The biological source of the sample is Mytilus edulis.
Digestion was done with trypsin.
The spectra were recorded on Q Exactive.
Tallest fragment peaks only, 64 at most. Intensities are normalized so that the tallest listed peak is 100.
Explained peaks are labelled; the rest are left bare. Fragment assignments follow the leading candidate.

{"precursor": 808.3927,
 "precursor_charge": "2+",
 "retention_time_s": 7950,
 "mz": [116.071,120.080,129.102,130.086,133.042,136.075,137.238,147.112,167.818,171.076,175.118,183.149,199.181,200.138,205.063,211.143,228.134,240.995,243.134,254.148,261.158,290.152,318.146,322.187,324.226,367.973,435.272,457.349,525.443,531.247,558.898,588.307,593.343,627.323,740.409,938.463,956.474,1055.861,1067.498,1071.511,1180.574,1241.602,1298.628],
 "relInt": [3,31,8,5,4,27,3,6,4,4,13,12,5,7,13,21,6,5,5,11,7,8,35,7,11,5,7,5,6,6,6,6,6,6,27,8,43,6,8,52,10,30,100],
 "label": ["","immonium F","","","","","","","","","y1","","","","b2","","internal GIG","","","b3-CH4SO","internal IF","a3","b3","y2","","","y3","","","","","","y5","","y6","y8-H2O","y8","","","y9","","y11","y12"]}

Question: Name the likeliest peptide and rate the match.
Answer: M(ox)GIGGLDSEFSAIFR [very strong, 99%]